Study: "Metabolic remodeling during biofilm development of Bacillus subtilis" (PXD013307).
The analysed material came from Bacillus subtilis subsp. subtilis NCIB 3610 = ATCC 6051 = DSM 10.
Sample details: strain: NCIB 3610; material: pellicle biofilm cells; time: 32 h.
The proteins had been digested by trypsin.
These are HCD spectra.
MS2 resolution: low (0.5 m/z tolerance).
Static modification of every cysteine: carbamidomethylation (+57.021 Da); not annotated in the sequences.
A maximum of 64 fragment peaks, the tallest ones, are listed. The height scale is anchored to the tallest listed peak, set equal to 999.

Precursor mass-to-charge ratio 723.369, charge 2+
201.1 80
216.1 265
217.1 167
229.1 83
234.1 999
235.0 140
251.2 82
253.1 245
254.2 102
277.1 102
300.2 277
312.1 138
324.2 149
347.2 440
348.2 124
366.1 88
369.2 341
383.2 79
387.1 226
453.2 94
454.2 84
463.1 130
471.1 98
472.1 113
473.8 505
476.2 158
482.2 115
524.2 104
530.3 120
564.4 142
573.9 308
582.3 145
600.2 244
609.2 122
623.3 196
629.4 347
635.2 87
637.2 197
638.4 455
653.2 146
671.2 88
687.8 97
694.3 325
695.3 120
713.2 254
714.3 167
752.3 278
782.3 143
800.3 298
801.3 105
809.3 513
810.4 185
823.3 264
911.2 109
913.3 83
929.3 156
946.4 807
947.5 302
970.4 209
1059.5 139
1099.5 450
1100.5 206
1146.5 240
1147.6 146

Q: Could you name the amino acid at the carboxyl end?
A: Lysine [K].

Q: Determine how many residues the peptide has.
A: Length: 13 residues.

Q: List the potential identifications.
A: {"AVESLHDAFELSK": "high"}

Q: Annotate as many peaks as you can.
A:
m/z 216.1: y_2-H2O
m/z 234.1: y_2
m/z 300.2: b_3
m/z 347.2: y_3
m/z 369.2: b_4-H2O
m/z 387.1: b_4
m/z 473.8: y_8²⁺
m/z 476.2: y_4
m/z 482.2: b_5-H2O
m/z 530.3: y_9²⁺
m/z 573.9: y_10²⁺
m/z 623.3: y_5
m/z 629.4: y_11-H2O²⁺
m/z 637.2: b_6
m/z 638.4: y_11²⁺
m/z 687.8: y_12²⁺
m/z 694.3: y_6
m/z 695.3: y_6 iso1
m/z 752.3: b_7
m/z 809.3: y_7
m/z 810.4: y_7 iso1
m/z 823.3: b_8
m/z 929.3: y_8-NH3
m/z 946.4: y_8
m/z 947.5: y_8 iso1
m/z 970.4: b_9
m/z 1059.5: y_9
m/z 1099.5: b_10
m/z 1100.5: b_10 iso1
m/z 1146.5: y_10
m/z 1147.6: y_10 iso1